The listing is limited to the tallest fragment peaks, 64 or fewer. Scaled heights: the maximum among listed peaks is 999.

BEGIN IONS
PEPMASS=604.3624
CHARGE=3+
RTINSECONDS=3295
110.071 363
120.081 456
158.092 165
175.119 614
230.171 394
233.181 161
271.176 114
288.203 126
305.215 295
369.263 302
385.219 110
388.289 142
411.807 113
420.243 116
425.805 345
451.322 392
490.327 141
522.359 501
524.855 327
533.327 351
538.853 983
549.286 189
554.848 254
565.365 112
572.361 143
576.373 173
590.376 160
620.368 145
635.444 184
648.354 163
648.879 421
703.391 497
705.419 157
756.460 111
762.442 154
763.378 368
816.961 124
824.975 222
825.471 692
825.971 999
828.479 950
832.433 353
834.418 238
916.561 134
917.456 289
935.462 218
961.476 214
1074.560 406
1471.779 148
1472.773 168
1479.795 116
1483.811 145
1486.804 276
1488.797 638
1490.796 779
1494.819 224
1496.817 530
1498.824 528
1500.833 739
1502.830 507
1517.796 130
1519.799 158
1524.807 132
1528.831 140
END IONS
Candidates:
1) (tmtpro)-K(tmtpro)LEEMGLNLR | firm
Mods: a TMTpro tag on the N-terminus and a TMTpro tag on K1 | Elemental formula: C67[13C]14H141N17[15N]4O22S | Calculated mass: 1810.0632 Da | Backbone bonds with an ion: 9 of 9 | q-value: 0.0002
Fragment matches: 175.119 y_1 | 703.391 y_6 | 648.879 b_6 2+ | 1074.560 y_9 | 832.433 y_7 | 425.805 b_2 2+ | 369.263 b_1 2+ | 305.215 whole tag | 554.848 b_4 2+ | 961.476 y_8 | 158.092 y_1-NH3 | 705.419 b_7 2+ | 762.442 b_8 2+ | 620.368 b_5 2+ | 490.327 b_3 2+ | 288.203 y_2 | 271.176 y_2-NH3 | 385.219 y_3-NH3

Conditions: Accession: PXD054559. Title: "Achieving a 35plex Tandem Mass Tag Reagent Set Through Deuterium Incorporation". Sample from Homo sapiens. Conditions of this sample: material: cells. Digestion of the proteins employed trypsin. Note that fragmentation was by HCD.